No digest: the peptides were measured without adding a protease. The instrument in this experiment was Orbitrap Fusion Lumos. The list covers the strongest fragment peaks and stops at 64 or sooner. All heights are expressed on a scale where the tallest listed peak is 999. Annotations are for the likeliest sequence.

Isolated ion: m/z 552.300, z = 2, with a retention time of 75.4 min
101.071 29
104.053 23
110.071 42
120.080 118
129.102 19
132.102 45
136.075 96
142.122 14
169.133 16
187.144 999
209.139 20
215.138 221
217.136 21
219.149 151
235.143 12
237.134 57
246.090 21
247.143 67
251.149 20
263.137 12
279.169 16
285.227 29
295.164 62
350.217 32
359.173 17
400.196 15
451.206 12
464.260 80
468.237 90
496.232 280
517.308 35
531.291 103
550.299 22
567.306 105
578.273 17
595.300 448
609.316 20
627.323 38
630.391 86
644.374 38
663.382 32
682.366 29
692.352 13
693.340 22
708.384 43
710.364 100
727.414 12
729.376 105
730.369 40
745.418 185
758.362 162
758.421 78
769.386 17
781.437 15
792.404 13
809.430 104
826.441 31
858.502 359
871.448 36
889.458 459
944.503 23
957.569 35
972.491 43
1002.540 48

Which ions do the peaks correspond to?
132.102 y1; 295.164 y2; 531.291 y4; 644.374 y5; 758.421 y6; 889.458 y7; 1002.540 y8; 215.138 b2; 710.364 b6; 809.430 b7; 972.491 b8; 692.352 b6-H2O; 693.340 b6-NH3; 792.404 b7-NH3; 187.144 a2; 682.366 a6; 781.437 a7; 944.503 a8; 209.139 int(HV-CO); 235.143 int(VY-CO); 237.134 int(HV); 246.090 int(MN); 251.149 int(LH); 263.137 int(VY); 350.217 int(LHV); 359.173 int(LMN); 400.196 int(HVY); 464.260 int(NLHV); 496.232 int(MNLH); 104.053 immonium M; 110.071 immonium H; 136.075 immonium Y

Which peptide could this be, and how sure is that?
TLMNLHVYI - 0.99

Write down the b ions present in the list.
b2, b6, b7 and b8.

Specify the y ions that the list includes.
y1, y2, y4, y5, y6, y7 and y8.

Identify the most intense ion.
The signal at m/z 187.144 is annotated a2: the first 2 residues (TL), charge 1+, minus CO.

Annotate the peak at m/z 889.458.
At m/z 889.458 the ion is y7, which denotes the last 7 residues (MNLHVYI), charge 1+.